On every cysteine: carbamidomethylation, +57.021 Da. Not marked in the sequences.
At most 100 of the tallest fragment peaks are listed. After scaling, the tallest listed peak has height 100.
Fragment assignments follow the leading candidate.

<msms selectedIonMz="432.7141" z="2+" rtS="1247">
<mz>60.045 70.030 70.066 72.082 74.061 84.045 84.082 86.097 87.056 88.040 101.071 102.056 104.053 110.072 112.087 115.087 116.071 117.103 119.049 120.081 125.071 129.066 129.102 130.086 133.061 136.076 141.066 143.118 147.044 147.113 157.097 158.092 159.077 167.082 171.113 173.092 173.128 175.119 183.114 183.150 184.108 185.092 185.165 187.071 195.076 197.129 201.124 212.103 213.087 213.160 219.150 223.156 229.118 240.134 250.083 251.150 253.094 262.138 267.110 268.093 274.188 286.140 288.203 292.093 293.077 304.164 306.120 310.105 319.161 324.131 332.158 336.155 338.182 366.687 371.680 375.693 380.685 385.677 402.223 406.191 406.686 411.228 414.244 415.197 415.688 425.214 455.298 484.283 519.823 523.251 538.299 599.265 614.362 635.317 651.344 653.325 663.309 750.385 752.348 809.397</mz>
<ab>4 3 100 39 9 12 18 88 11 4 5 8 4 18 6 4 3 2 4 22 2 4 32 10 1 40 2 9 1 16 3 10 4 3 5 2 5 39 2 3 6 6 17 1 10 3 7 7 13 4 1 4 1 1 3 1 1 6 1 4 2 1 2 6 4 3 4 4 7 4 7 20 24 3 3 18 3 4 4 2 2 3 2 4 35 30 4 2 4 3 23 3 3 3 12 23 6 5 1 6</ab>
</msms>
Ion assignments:
175.119 y1+
338.182 y2+
425.214 y3+
538.299 y4+
653.325 y5+
750.385 y6+
375.693 y6++
212.103 b2+
158.092 y1-NH3+
635.317 y5-H2O+
366.687 y6-H2O++
195.076 b2-NH3+
310.105 b3-NH3+
87.056 a1+
184.108 a2+
173.128 LS-CO internal
183.114 LS-H2O internal
185.092 PD-CO internal
201.124 LS internal
213.087 PD internal
229.118 DL internal
60.045 immonium S
70.066 immonium P
86.097 immonium L/I
88.040 immonium D
112.087 immonium R-NH3
136.076 immonium Y
Peptide call: NPDLSYR, probability 0.99
Modifications: none | Calculated monoisotopic mass: 863.4137 Da | Precursor error: -0.1 ppm | Matched intensity: 51% | Source protein: Uncharacterized protein (MXAN_3776, Q1D5W5) | Location: 105-111 | Organism: Myxococcus xanthus

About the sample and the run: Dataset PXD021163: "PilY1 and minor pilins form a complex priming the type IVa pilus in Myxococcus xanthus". Derived from Myxococcus xanthus DK 1622. Conditions of this sample: strain: DK1622 derivative. The proteins were cleaved with trypsin. Instrument | Q Exactive.